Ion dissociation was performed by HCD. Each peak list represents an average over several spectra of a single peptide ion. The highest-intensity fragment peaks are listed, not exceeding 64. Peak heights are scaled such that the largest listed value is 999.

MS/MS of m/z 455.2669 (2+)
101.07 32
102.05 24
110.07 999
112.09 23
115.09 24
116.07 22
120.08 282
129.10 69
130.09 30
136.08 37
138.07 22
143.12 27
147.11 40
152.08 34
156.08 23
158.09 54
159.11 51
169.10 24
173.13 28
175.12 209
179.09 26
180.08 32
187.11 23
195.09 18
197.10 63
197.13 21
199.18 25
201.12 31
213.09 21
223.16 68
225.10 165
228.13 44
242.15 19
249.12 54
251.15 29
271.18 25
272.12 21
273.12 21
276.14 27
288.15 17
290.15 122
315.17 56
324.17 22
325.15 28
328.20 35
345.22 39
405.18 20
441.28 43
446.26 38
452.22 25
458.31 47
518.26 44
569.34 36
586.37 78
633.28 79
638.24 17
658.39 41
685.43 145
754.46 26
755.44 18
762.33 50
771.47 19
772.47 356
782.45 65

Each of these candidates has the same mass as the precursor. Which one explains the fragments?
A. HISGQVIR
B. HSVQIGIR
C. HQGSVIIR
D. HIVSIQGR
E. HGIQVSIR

Choice B, HSVQIGIR. Matches (b and y ions) = 3 for A, 9 for B, 2 for C, 3 for D and 3 for E.

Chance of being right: 0.99
Ion assignments: y1 +R at 175.12, y3 +GI at 345.22, y4 +I at 458.31, y5 +Q at 586.37, y6 +V at 685.43, y7 +S at 772.47, b2 +HS at 225.10, b3 +V at 324.17, b4 +Q at 452.22, y1-NH3 at 158.09, y2-NH3 at 271.18, y3-NH3 at 328.20, y4-NH3 at 441.28, y5-NH3 at 569.34, y7-H2O at 754.46, y7-NH3 at 755.44, a2 at 197.10, parent-H2O^2+ at 446.26, int. SV-CO at 159.11, int. SV-H2O at 169.10, int. SV at 187.11, int. VQ at 228.13, int. QI at 242.15, int. SVQ at 315.17, Q immonium at 101.07, H immonium at 110.07, R-NH3 immonium at 112.09